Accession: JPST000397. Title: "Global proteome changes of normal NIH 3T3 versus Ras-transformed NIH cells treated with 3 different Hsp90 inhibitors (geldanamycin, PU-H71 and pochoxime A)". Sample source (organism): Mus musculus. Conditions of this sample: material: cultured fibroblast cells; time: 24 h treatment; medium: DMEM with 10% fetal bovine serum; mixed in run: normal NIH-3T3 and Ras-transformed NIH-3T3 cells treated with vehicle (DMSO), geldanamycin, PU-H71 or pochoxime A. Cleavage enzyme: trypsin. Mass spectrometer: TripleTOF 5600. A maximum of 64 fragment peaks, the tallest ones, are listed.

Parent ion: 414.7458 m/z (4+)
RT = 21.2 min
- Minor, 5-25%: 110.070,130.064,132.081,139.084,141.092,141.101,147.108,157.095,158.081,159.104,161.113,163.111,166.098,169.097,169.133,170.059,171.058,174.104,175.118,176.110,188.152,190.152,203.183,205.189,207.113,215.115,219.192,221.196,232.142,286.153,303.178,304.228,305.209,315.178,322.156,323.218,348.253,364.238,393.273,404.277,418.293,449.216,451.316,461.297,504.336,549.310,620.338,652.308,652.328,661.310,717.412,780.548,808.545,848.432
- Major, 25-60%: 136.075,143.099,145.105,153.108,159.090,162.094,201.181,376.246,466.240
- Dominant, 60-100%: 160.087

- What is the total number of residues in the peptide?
  9 residues.

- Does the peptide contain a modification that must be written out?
  Yes, the following: an iTRAQ 8-plex tag on the N-terminus and an iTRAQ 8-plex tag on K2.

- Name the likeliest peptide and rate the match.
  [iTRAQ8plex]-AK[iTRAQ8plex]PVWYAGR [very likely, 90%]

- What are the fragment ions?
  175.118: y1, 232.142: y2, 303.178: y3, 466.240: y4, 652.328: y5, 848.432: y7, 376.246: b1, 808.545: b2, 215.115: y2-NH3, 286.153: y3-NH3, 449.216: y4-NH3, 348.253: a1, 780.548: a2, 136.075: immonium Y, 159.090: immonium W, 305.209: whole tag

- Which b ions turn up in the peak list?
  b1 and b2.

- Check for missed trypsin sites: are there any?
  Missed cleavages: none.